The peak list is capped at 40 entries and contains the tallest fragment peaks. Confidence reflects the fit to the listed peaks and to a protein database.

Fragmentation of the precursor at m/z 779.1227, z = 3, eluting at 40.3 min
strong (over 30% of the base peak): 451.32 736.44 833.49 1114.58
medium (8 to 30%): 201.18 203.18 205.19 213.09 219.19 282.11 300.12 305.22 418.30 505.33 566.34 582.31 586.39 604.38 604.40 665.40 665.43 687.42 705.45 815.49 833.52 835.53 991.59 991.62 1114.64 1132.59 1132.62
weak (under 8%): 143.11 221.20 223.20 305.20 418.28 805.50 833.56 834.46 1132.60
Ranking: {"(itraq8)-ISVTQPDSIVGVVAVDK(itraq8)": "high"}
Modified residues: an iTRAQ 8-plex tag on the N-terminus and an iTRAQ 8-plex tag on K17
Matched intensity: 57%
Backbone bonds with an ion: 11 of 16
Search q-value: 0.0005
Protein: CD109 molecule (CD109, A0ABI7YNB8)
Residues: 579-595
Order not shown by the fragments: P6-S8, I9-V10, G11-V12, A14-V15
Identified fragments: b5 = 833.49, y1 = 451.32, y4 = 736.44, y2 = 566.34, b1 = 418.30, internal-PDS = 300.12, internal-PDS-H2O = 282.11, b8 = 1132.62, b3-H2O = 586.39, b3 = 604.40, internal-PD = 213.09, y5 = 835.53, b2 = 505.33, b5-H2O = 815.49, b4 = 705.45, y7 = 991.62

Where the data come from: Organism of origin: Felis catus. Sample details: time: 7 days post-infection. Digestion enzyme: trypsin. Tandem mass spectra were obtained on TripleTOF 5600.